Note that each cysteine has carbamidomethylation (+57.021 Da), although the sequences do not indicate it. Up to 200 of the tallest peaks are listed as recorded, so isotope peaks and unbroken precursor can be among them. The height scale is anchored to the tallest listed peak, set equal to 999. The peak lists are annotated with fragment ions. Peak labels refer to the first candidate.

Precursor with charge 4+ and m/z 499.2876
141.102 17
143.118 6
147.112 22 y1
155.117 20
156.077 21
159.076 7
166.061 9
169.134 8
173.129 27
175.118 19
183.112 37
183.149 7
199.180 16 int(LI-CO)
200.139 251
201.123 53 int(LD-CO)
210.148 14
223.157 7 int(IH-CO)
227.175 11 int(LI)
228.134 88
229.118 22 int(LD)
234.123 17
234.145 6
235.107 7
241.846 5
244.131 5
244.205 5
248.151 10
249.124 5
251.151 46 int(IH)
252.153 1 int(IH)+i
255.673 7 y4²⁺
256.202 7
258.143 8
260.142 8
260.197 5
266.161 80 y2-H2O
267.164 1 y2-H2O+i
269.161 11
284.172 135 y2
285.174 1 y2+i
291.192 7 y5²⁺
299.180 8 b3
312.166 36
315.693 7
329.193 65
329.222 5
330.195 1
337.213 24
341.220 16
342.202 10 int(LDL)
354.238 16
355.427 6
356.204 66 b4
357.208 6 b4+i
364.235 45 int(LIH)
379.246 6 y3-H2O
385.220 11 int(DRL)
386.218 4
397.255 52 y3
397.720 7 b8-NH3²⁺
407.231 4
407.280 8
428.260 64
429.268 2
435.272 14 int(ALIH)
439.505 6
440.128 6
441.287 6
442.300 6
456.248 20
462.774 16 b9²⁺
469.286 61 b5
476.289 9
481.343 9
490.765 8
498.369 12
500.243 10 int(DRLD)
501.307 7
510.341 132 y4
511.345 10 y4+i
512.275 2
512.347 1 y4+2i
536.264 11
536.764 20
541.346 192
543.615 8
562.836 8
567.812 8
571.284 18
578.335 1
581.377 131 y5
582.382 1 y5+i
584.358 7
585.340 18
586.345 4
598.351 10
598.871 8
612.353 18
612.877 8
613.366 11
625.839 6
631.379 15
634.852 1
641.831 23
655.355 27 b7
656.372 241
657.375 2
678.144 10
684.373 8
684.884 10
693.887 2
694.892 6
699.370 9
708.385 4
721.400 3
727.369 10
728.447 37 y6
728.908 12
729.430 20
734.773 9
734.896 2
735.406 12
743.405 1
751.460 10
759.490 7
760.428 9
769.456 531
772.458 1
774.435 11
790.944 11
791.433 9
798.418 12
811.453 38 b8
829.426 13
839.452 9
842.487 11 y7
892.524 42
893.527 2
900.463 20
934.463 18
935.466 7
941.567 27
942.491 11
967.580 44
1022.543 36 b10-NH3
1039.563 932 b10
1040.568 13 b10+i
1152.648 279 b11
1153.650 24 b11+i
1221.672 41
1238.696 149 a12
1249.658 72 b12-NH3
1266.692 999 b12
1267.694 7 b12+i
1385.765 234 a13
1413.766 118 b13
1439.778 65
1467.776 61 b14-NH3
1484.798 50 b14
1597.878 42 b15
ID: RAAGLADRLDLNFALIHK [0.99]
Monoisotopic mass: 1993.1221 Da | Mass error: -0.4 ppm | Share of listed intensity explained: 61% | Cleavages seen: 14 of 17 | Protein: ribose-phosphate diphosphokinase (PRS1, Q5ALK3) | Observed mass: 1993.121 Da | Residues the ladder does not order: R1-A3, A6-D7
Likely co-fragmented peptide: NILDIVPGR/2 at m/z 498.80, with 175.118 y1, 228.134 b2, 329.193 y3, 341.220 b3, 428.260 y4, 456.248 b4, 541.346 y5, 656.372 y6, 769.456 y7

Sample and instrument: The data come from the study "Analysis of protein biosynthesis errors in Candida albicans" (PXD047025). The sample material stems from Candida albicans. The study develops mass spectrometry and bioinformatics pipelines to detect low-level amino acid misincorporation across the Candida albicans proteome. It compares a wild-type strain with an engineered strain that misincorporates leucine at high levels at CUG codons. Each lysate was split into 8 gel fractions, and the fractions were reinjected using exclusion lists. Protein cleavage by trypsin. Instrument used: Q Exactive.